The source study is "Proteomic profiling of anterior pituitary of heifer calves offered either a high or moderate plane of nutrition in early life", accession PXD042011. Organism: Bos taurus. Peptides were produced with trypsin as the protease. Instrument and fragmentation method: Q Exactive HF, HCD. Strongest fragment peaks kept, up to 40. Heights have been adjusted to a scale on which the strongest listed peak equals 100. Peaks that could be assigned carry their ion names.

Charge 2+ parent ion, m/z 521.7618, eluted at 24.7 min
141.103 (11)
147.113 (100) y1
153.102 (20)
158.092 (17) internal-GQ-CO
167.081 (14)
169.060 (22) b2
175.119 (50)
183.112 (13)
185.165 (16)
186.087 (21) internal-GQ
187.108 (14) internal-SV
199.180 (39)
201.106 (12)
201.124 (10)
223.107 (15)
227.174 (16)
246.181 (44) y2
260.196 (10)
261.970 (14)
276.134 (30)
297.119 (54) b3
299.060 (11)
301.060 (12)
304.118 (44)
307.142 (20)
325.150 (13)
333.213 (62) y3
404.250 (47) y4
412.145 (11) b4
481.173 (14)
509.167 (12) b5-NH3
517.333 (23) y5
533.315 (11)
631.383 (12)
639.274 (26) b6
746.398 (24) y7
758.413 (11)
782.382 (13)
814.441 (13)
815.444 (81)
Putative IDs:
#1 [Gln->pyro-Glu]-QGQDNLASVK - 0.99
PTMs: cyclisation to pyroglutamate on the N-terminus | Calculated mass: 1041.5091 Da | Error: -0.0 ppm | Backbone bonds with an ion: 8 of 9 | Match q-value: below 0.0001 | Protein: Endoplasmic reticulum resident protein 29 (ERP29, P81623) | Location: 180-189 | Taxon: Bos taurus | Observed mass: 1041.509 Da